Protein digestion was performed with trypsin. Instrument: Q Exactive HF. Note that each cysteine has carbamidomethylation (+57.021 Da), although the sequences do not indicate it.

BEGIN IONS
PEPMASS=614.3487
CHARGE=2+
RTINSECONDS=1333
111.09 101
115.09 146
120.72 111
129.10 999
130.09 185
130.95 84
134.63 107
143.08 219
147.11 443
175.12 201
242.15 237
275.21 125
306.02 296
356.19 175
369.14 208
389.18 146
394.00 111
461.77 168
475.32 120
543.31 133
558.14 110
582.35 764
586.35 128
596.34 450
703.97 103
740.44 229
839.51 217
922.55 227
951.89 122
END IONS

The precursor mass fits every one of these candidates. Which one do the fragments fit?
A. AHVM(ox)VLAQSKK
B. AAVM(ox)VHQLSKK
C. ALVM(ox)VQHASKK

Candidate B.

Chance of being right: 0.99
Peak annotations:
ion	m/z
y1-H2O	129.10
y1	147.11
b3	242.15
y6	740.44
y8-CH4SO	922.55
b2	143.08
y7	839.51
y1-NH3	130.09
a2	115.09
b4	389.18
y9^2	543.31
y5-NH3	586.35
y2	275.21
y4	475.32